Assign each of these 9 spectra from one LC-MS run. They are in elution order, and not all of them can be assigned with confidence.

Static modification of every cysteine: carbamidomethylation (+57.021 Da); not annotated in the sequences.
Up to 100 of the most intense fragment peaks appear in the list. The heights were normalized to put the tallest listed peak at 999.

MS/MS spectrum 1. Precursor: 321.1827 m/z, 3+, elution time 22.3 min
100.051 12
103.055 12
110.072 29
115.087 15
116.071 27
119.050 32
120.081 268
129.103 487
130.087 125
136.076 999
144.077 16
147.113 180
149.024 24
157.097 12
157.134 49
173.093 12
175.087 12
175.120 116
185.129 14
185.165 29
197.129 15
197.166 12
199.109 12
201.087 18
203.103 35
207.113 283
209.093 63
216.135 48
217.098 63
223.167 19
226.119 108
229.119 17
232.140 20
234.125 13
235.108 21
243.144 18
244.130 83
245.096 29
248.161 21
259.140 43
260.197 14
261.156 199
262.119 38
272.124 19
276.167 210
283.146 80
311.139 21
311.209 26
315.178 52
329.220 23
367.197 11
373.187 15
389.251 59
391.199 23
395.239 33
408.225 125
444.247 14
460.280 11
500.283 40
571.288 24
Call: SKIDEITR (very likely, 90%)
Theoretical neutral mass: 960.5240 Da | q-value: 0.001
What each peak is: y(1) at 175.12, b(2)-NH3 at 199.11, b(2) at 216.14, y(2)-NH3 at 259.14, y(2) at 276.17, b(3)-H2O at 311.21, p-H2O+++ at 315.18, b(3) at 329.22, y(3) at 389.25, b(4) at 444.25, y(4)-H2O at 500.28

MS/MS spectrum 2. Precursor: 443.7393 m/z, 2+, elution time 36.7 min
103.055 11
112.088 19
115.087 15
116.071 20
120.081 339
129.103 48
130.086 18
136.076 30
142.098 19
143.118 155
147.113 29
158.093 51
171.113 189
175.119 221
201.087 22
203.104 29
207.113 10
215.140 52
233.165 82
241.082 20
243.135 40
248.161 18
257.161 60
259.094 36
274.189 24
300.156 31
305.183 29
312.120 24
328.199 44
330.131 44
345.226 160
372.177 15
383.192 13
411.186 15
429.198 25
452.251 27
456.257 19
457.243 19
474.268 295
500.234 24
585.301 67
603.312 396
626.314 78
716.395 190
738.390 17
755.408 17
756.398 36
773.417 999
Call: FISSFGTK (very likely, 90%)
Theoretical neutral mass: 885.4596 Da | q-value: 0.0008
What each peak is: imm(F) at 120.08, y(1)-H2O at 129.10, y(1)-NH3 at 130.09, y(1) at 147.11, a(2) at 233.17, y(2) at 248.16, y(3) at 305.18, y(4) at 452.25, y(6) at 626.31
Likely interfering peptide: IGLEEAVR, charge 2, m/z 443.75; its peaks: b(2) at 171.11, y(1) at 175.12, y(2) at 274.19, y(3) at 345.23, y(4) at 474.27, y(5) at 603.31, y(6) at 716.40, y(7) at 773.42

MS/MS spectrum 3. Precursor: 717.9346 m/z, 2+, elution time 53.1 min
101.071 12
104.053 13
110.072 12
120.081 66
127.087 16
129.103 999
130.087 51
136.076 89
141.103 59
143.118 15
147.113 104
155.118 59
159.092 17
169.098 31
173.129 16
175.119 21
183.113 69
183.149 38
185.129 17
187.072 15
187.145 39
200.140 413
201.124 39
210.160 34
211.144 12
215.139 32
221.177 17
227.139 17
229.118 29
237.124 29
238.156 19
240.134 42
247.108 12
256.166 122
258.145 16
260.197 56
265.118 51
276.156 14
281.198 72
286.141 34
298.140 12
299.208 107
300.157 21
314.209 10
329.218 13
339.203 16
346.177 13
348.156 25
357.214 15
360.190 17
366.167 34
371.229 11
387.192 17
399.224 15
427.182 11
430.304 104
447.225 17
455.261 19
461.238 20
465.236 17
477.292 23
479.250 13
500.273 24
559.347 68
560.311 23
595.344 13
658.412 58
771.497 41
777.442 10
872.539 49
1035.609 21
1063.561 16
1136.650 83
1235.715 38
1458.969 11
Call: AKVTYTIVEGLIK (near certain, 99%)
Theoretical neutral mass: 1433.8494 Da | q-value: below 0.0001
What each peak is: y(1)-H2O at 129.10, y(1)-NH3 at 130.09, imm(Y) at 136.08, y(1) at 147.11, b(2)-NH3 at 183.11, b(2) at 200.14, y(2) at 260.20, b(3)-H2O at 281.20, internal-VEG at 286.14, b(3) at 299.21, internal-EGL at 300.16, internal-TIV at 314.21, internal-KVT at 329.22, internal-TYT-H2O at 348.16, internal-TYT at 366.17, internal-IVEG at 399.22, y(4) at 430.30, internal-VTYT at 465.24, internal-TYTI at 479.25, y(5) at 559.35, y(10)-NH3++ at 560.31, y(6) at 658.41, y(7) at 771.50, b(7) at 777.44, y(8) at 872.54, y(9) at 1035.61, y(10) at 1136.65, y(11) at 1235.72

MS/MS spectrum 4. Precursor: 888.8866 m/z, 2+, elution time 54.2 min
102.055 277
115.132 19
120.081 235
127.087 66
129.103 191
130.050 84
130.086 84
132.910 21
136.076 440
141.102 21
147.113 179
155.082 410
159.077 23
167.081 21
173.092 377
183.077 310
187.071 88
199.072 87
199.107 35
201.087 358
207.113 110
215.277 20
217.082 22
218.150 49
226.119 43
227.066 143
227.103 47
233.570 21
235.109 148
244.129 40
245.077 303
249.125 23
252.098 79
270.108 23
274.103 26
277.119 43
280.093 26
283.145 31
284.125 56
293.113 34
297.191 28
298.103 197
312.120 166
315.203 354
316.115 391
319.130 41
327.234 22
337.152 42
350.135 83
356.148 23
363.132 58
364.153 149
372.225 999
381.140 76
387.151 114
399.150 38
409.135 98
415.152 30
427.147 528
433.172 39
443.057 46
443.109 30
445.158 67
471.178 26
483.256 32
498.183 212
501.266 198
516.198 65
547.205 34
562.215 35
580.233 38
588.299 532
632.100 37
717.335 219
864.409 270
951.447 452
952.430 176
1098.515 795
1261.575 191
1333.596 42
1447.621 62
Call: EAEDAYFSFESEGPAK (near certain, 99%)
Theoretical neutral mass: 1775.7526 Da | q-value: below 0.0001
What each peak is: a(1) at 102.06, imm(F) at 120.08, internal-GP-CO at 127.09, y(1)-H2O at 129.10, y(1)-NH3 at 130.09, imm(Y) at 136.08, y(1) at 147.11, internal-GP at 155.08, internal-DA-CO at 159.08, a(2) at 173.09, b(2)-H2O at 183.08, internal-DA at 187.07, internal-ES-H2O at 199.07, b(2) at 201.09, internal-AY-CO at 207.11, internal-ES at 217.08, y(2) at 218.15, internal-GPA at 226.12, internal-ED-H2O at 227.07, internal-AY at 235.11, internal-ED at 245.08, internal-FE-CO at 249.13, internal-SEG at 274.10, internal-FE at 277.12, internal-EGP at 284.13, y(3)-H2O at 297.19, internal-AED-H2O at 298.10, b(3)-H2O at 312.12, y(3) at 315.20, internal-AED at 316.12, internal-DAY at 350.14, internal-SFE at 364.15, y(4) at 372.23, internal-AEDA at 387.15, b(4)-H2O at 427.15, b(4) at 445.16, y(5)-H2O at 483.26, b(5)-H2O at 498.18, y(5) at 501.27, b(5) at 516.20, y(6) at 588.30, y(7) at 717.34, y(8) at 864.41, y(9) at 951.45, y(10) at 1098.52, y(11) at 1261.58

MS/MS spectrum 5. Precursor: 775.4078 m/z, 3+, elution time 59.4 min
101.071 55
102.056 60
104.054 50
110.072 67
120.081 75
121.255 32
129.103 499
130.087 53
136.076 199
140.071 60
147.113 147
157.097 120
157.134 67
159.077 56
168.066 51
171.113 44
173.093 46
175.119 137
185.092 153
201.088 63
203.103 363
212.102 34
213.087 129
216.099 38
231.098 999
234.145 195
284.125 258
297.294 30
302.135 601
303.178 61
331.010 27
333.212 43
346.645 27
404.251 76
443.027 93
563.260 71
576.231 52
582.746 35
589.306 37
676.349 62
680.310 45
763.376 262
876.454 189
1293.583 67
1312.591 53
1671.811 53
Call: TEAIPDAYEFKDNTIIVAVSK (very likely, 90%)
Theoretical neutral mass: 2323.1947 Da | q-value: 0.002
What each peak is: imm(E) at 102.06, imm(F) at 120.08, y(1)-H2O at 129.10, y(1)-NH3 at 130.09, imm(Y) at 136.08, y(1) at 147.11, internal-VA at 171.11, internal-EA-CO at 173.09, internal-EA at 201.09, a(2) at 203.10, b(2)-H2O at 213.09, internal-NT at 216.10, b(2) at 231.10, y(2) at 234.15, b(3)-H2O at 284.13, b(3) at 302.14, y(3) at 333.21, y(4) at 404.25, internal-PDAYE at 576.23

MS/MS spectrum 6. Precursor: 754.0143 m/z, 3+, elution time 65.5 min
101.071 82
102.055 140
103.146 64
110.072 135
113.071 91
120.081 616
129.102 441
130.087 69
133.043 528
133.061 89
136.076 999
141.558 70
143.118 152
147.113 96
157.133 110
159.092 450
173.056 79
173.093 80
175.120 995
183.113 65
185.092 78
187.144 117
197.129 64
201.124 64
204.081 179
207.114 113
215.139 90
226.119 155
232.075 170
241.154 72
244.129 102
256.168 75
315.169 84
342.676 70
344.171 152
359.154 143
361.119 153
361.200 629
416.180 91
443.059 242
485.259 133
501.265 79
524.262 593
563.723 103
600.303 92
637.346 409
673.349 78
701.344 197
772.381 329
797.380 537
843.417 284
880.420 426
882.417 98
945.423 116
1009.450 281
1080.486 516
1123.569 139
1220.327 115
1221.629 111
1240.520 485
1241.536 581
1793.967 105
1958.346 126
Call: DKDGITAAAICAEM(ox)CLYWR (near certain, 99%)
Theoretical neutral mass: 2259.0122 Da | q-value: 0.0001
What each peak is: imm(E) at 102.06, imm(C(cam)) at 133.04, imm(Y) at 136.08, imm(W) at 159.09, internal-DG at 173.06, internal-TA at 173.09, y(1) at 175.12, internal-IT-CO at 187.14, internal-IT-H2O at 197.13, internal-CA-CO at 204.08, internal-IT at 215.14, b(2)-H2O at 226.12, internal-CA at 232.08, b(2) at 244.13, internal-TAAA at 315.17, y(2)-NH3 at 344.17, b(3) at 359.15, internal-CAE at 361.12, y(2) at 361.20, b(4) at 416.18, y(3) at 524.26, y(4) at 637.35, a(7) at 673.35, b(7) at 701.34, b(8) at 772.38, y(5) at 797.38, b(9) at 843.42, y(7)-CH4SO at 1009.45, y(8)-CH4SO at 1080.49, y(9)-CH4SO at 1240.52

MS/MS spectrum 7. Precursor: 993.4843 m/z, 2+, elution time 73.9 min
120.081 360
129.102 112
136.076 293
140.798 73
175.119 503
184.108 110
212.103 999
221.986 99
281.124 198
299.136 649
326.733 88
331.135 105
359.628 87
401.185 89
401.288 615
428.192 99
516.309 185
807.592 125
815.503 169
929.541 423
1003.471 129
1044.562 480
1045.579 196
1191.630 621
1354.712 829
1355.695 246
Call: GEPNSFYFDNSIVDIIR (near certain, 99%)
Theoretical neutral mass: 1984.9531 Da | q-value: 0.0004
What each peak is: imm(F) at 120.08, imm(Y) at 136.08, y(1) at 175.12, internal-PN-CO at 184.11, internal-PN at 212.10, internal-PNS-H2O at 281.12, internal-PNS at 299.14, y(3) at 401.29, y(4) at 516.31, y(7) at 815.50, y(8) at 929.54, y(9) at 1044.56, y(10) at 1191.63, y(11) at 1354.71

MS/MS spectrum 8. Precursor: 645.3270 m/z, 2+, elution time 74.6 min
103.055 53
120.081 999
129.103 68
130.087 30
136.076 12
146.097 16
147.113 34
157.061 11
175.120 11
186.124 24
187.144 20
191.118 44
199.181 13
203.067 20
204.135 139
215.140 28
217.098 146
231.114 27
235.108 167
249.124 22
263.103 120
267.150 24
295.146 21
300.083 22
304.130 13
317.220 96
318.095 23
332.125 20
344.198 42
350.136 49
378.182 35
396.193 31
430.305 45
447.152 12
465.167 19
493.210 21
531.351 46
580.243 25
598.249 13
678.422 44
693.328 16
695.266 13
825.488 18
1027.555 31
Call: FDSDFFTLLGK (near certain, 99%)
Theoretical neutral mass: 1288.6340 Da | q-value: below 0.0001
What each peak is: imm(F) at 120.08, y(1)-H2O at 129.10, y(1)-NH3 at 130.09, y(1) at 147.11, y(2)-H2O at 186.12, internal-TL-CO at 187.14, internal-DS at 203.07, y(2) at 204.14, internal-TL at 215.14, internal-FT-H2O at 231.11, a(2) at 235.11, internal-FT at 249.12, b(2) at 263.10, internal-FF-CO at 267.15, internal-FF at 295.15, internal-DSD-H2O at 300.08, y(3) at 317.22, internal-DSD at 318.10, b(3)-H2O at 332.13, b(3) at 350.14, internal-FFT-H2O at 378.18, internal-FFT at 396.19, y(4) at 430.31, b(4)-H2O at 447.15, b(4) at 465.17, y(5) at 531.35, y(6) at 678.42, y(7) at 825.49, y(9) at 1027.56

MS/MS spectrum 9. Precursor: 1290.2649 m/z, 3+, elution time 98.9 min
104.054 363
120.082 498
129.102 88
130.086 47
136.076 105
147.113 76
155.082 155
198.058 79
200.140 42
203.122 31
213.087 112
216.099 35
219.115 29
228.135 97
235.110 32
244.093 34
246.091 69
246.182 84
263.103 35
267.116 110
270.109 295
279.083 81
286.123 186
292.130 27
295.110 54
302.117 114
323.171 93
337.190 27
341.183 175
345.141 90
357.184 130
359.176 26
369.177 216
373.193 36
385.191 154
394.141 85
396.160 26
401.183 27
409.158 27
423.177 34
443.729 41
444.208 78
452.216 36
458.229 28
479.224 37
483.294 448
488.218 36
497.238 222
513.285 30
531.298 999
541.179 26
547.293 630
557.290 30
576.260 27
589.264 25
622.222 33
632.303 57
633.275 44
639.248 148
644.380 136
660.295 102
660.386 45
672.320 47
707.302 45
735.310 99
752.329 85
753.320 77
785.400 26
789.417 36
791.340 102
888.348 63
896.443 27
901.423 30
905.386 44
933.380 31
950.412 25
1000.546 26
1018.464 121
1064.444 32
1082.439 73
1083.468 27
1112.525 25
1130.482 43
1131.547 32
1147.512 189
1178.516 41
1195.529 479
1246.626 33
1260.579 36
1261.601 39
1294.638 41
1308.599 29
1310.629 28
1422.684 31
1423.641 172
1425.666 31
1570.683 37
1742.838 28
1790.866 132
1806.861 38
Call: MYTNELSENLIDFMMM(ox)VPDGVQYMNLEIPGMVK (long shot, 35%); alternatively MYTNELSENLIDFMM(ox)MVPDGVQYMNLEIPGMVK (long shot, 35%); alternatively MYTNELSENLIDFM(ox)MMVPDGVQYMNLEIPGMVK (long shot, 20%)
What each peak is under the best match: imm(M) at 104.05, imm(F) at 120.08, y(1)-H2O at 129.10, y(1)-NH3 at 130.09, imm(Y) at 136.08, y(1) at 147.11, internal-PG at 155.08, internal-NL-CO at 200.14, internal-PD at 213.09, internal-TN at 216.10, internal-NL at 228.14, internal-DF-CO at 235.11, internal-NE at 244.09, internal-MN at 246.09, y(2) at 246.18, internal-DF at 263.10, a(2) at 267.12, internal-PDG at 270.11, internal-MM(ox) at 279.08, internal-PGM at 286.12, internal-QY at 292.13, b(2) at 295.11, internal-TNE at 345.14, internal-MNL at 359.18, internal-VPDG at 369.18, internal-PGMV at 385.19, internal-DFM at 394.14, b(3) at 396.16, internal-NELS at 444.21, internal-MNLE at 488.22, internal-PDGVQ at 497.24, y(5) at 531.30, y(10)-H2O++ at 557.29, b(5)-NH3 at 622.22, b(5) at 639.25, y(6) at 644.38, internal-PDGVQY at 660.30, b(6)-NH3 at 735.31, b(6) at 752.33, y(9) at 1000.55, b(9)-H2O at 1064.44, b(9) at 1082.44, b(10)-NH3 at 1178.52, b(10) at 1195.53, y(11) at 1294.64, b(11) at 1308.60, y(12) at 1422.68, b(12) at 1423.64, b(13) at 1570.68, y(16) at 1790.87

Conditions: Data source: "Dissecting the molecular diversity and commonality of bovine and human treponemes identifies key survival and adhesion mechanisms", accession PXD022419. The sample: material: cell pellet. Proteins were subjected to digestion with trypsin. Acquired on Q Exactive.